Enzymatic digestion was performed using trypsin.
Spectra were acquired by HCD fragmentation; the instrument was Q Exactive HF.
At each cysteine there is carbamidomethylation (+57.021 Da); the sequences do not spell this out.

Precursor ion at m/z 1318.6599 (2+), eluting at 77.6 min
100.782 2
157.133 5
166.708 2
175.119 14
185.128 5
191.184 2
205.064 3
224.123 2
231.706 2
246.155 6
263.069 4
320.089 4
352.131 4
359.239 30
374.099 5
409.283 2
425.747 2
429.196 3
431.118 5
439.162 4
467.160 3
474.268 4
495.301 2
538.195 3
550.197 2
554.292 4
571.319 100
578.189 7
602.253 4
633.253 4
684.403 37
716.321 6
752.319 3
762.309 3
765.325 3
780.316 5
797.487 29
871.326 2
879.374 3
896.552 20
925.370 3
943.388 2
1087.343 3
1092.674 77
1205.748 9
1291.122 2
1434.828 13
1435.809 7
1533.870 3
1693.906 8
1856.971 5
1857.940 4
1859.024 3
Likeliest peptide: ALEDM[Oxidation]GFYCVDNLPVVLLPDLAR
Est. probability: 0.99
Precursor error: +1.0 ppm; Explained intensity: 85%; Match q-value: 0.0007; Order not shown by the fragments: A1-L2, E3-D4, M5-G6, C9-V10, D11-N12, P14-V15
Peak labels: 157.133: a_2 | 175.119: y_1 | 185.128: b_2 | 205.064: M[Oxidation]G internal | 246.155: y_2 | 263.069: DM[Oxidation] internal | 320.089: DM[Oxidation]G internal | 352.131: M[Oxidation]GF internal | 359.239: y_3 | 409.283: LPVV internal | 429.196: b_4 | 467.160: DM[Oxidation]GF internal | 474.268: y_4 | 538.195: YCVD internal | 554.292: y_5-NH3 | 571.319: y_5 | 633.253: b_6 | 684.403: y_6 | 716.321: b_7-CH4SO | 762.309: b_7-H2O | 780.316: b_7 | 797.487: y_7 | 896.552: y_8 | 925.370: b_8-H2O | 943.388: b_8 | 1092.674: y_10 | 1205.748: y_11 | 1434.828: y_13 | 1693.906: y_15 | 1856.971: y_16